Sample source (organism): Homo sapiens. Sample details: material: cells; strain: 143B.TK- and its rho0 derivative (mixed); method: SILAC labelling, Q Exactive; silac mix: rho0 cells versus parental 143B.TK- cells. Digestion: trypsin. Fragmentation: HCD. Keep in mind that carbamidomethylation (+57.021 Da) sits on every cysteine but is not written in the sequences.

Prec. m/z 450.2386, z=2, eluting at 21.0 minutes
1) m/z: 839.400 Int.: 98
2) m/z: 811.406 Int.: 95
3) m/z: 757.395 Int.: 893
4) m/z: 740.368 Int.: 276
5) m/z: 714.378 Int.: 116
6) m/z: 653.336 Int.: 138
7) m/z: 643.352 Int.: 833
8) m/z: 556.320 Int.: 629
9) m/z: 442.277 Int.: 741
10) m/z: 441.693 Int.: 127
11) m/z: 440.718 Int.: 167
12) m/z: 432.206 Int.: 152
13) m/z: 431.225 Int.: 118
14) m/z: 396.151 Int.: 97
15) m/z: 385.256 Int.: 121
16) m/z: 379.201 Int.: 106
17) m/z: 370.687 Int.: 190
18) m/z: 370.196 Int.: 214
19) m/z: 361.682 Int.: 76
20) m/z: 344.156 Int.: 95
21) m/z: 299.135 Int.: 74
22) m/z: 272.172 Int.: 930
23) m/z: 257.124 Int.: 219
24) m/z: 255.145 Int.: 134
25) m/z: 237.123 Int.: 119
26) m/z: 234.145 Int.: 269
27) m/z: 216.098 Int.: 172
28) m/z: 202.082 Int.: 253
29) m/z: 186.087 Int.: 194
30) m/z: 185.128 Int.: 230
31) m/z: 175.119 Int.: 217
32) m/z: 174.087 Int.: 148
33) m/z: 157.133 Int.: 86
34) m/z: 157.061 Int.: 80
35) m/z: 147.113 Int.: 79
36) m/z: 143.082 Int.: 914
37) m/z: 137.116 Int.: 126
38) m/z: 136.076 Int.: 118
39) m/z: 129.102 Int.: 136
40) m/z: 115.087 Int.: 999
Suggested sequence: AANSNGLPR
Probability correct: 99%
Modified residues: none
Share of listed intensity explained: 76%
Source protein: SH3 domain-binding protein 4 (SH3BP4, Q9P0V3)
Species: Homo sapiens
Precursor neutral mass: 898.463 Da
Order not fixed by the main ion series: none
Fragment ions: a2 115.087 | b2 143.082 | int. NS-CO 174.087 | y1 175.119 | int. AN 186.087 | int. NS 202.082 | y2-NH3 255.145 | b3 257.124 | y2 272.172 | b4 344.156 | y7-H2O²⁺ 370.196 | y7-NH3²⁺ 370.687 | y7²⁺ 379.201 | y3 385.256 | y4 442.277 | y5 556.320 | y6 643.352 | y7-NH3 740.368 | y7 757.395 | y8-NH3 811.406